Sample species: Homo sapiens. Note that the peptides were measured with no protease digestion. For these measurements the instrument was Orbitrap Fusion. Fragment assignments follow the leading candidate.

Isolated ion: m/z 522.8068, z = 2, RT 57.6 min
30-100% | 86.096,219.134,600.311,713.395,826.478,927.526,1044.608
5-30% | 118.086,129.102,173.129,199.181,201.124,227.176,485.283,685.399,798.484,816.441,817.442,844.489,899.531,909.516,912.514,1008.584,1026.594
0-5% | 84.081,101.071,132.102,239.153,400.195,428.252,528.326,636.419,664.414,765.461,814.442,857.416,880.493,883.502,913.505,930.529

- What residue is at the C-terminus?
  V = valine.

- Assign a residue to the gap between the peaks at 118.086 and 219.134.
  The gap comes to 101.048. The residue that fits is threonine (T), residue mass 101.048.

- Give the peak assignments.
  [(1044.608, "parent"), (826.478, "b(7)"), (927.526, "b(8)"), (86.096, "immonium L/I"), (219.134, "y(2)"), (600.311, "b(5)"), (713.395, "b(6)"), (798.484, "a(7)"), (685.399, "a(6)"), (909.516, "b(8)-H2O"), (173.129, "a(2)"), (199.181, "int. II-CO"), (844.489, "y(7)"), (227.176, "int. II"), (118.086, "y(1)"), (201.124, "b(2)"), (899.531, "a(8)"), (485.283, "b(4)"), (101.071, "immonium Q"), (400.195, "int. QRD")]

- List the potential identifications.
  SIQRDIITV
Certainty: secure

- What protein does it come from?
  Ras-GEF domain-containing family member 1B (RASGEF1B, Q0VAM2), residues 194 to 202.

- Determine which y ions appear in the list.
  y1, y2 and y7.